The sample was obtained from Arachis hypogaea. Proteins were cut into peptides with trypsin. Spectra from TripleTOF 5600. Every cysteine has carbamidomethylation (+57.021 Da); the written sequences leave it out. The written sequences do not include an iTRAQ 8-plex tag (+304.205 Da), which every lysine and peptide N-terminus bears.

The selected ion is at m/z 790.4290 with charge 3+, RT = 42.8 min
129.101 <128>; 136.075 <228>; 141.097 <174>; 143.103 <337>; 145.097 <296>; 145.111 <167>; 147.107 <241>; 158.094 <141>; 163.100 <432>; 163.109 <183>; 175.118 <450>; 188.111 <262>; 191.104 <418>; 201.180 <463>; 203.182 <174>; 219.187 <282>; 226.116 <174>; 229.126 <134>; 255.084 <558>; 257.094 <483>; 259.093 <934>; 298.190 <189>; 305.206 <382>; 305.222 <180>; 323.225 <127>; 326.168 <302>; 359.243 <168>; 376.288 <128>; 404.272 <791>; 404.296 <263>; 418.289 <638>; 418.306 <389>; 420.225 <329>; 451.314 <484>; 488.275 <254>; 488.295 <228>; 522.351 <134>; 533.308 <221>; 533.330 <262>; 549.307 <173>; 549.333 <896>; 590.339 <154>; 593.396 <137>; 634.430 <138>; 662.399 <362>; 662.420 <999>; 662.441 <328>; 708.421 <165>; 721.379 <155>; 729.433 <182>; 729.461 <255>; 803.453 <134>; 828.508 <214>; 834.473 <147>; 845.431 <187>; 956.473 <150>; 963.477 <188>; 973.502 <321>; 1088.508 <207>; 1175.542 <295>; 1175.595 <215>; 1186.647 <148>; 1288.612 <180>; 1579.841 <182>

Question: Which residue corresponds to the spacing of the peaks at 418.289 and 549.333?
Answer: They sit 131.044 apart, and that matches methionine (M) (residue mass 131.040).

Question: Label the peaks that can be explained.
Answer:
y1-NH3	158.094
y1	175.118
y2-NH3	229.126
y3	359.243
b1	418.289
internal-PPPQ	420.225
y4	488.275
internal-PPPQI	533.308
b2	549.333
a3	634.430
b3	662.420
y7	845.431
y8-NH3	956.473
y8	973.502
y9	1088.508
y10	1175.542
y11	1288.612

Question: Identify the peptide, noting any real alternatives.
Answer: LMLPPPQISDQELDEIAR (near certain)

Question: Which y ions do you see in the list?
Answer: y1, y3, y4, y7, y8, y9, y10 and y11.

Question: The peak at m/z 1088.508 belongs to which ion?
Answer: m/z 1088.508 is y9: the last 9 residues (DQELDEIAR), charge 1+.

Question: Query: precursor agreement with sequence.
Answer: The calculated m/z equals 790.4278; accordingly, the error equals +1.5 ppm.

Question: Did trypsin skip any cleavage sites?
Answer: Missed sites: 0.